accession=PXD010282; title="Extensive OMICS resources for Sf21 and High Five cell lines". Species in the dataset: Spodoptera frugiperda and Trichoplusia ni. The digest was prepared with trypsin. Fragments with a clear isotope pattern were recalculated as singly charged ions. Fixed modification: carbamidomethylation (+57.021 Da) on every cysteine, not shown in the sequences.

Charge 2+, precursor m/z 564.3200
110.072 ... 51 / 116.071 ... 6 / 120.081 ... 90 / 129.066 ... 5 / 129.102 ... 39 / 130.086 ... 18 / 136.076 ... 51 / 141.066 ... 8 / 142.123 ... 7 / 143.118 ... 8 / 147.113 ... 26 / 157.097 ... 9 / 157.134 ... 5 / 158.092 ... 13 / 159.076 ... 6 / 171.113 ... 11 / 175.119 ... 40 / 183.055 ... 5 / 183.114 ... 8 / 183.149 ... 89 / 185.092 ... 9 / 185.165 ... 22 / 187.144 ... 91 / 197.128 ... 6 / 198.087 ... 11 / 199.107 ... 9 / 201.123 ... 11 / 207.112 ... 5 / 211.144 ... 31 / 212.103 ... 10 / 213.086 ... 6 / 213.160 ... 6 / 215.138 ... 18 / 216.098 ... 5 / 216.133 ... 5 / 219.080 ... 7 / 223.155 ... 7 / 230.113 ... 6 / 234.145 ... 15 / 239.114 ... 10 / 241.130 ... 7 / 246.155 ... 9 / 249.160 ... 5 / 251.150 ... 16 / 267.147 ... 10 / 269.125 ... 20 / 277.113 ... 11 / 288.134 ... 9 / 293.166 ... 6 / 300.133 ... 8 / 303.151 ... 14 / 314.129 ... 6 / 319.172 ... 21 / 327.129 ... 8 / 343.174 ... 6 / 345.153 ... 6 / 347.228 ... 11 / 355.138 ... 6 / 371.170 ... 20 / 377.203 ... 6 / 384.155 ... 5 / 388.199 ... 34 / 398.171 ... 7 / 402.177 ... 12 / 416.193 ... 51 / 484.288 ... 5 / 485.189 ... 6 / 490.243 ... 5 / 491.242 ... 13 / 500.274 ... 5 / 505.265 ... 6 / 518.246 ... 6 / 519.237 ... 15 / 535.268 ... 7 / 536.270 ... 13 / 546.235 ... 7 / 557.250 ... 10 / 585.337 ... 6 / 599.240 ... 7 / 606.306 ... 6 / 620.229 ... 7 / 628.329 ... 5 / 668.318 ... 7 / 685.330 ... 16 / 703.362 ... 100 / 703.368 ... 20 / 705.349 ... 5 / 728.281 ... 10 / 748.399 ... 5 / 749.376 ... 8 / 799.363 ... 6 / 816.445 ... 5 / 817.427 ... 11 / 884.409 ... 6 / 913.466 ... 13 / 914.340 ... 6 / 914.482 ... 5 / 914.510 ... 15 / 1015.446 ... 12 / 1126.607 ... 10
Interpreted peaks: [(147.113, "y1 +K"), (377.203, "y3 +TE"), (505.265, "y4 +Q"), (606.306, "y5 +T"), (703.362, "y6 +P"), (816.445, "y7 +L"), (215.138, "b2 +TL"), (129.102, "y1-H2O"), (130.086, "y1-NH3"), (197.128, "b2-H2O"), (187.144, "a2")]
Proposed sequence: TLPLPTQTEK, probability 99%
Chemical formula: C50H86N12O17
Calculated mass: 1126.6234 Da
Precursor mass error: +1.8 ppm
Share of listed intensity explained: 22%
Bonds covered: 7 of 9